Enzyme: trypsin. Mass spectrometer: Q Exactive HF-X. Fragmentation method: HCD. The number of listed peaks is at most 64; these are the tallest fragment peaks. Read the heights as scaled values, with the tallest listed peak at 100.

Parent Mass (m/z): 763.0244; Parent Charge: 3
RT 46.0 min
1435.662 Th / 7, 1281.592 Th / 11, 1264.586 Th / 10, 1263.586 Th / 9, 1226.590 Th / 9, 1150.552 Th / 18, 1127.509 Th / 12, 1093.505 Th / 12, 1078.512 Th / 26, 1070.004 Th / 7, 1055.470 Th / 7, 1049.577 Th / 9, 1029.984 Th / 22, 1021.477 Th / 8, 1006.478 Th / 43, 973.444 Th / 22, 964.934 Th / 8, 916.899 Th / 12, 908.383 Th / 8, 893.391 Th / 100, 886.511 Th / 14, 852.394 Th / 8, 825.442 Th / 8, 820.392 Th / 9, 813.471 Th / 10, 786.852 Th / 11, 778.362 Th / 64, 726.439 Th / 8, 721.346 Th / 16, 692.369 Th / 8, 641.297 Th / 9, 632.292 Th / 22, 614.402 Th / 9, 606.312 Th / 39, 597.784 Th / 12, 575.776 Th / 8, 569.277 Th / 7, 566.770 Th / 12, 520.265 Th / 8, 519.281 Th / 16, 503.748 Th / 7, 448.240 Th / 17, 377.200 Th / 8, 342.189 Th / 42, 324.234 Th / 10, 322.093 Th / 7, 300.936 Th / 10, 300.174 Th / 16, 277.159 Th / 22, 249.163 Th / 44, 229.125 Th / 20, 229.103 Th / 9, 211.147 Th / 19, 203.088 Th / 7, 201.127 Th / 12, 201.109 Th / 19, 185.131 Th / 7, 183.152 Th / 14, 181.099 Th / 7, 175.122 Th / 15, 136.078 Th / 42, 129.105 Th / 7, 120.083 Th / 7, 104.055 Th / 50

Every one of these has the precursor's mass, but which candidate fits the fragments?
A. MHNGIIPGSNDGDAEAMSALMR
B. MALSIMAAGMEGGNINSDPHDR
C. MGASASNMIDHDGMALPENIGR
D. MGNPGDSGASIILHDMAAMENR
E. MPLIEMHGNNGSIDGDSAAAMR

Answer: E

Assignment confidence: 99%
Annotated peaks: 104.055 imm. M; 175.122 y1; 183.152 PL-28 internal; 201.109 a2; 201.127 SI internal; 203.088 AM internal; 211.147 PL internal; 229.103 b2; 324.234 PLI internal; 342.189 b3; 377.200 y3; 448.240 y4; 503.748 y10(2+); 519.281 y5; 566.770 y12-18(2+); 569.277 b10(2+); 575.776 y12(2+); 597.784 b11(2+); 606.312 y6; 632.292 b12-18(2+); 641.297 b12(2+); 721.346 y7; 778.362 y8; 786.852 y16(2+); 893.391 y9; 908.383 y18-17(2+); 916.899 y18(2+); 964.934 y19-17(2+); 973.444 y19(2+); 1006.478 y10; 1021.477 y20-17(2+); 1029.984 y20(2+); 1070.004 y21-17(2+); 1078.512 y21(2+); 1093.505 y11; 1263.586 b12-18; 1264.586 y13; 1281.592 b12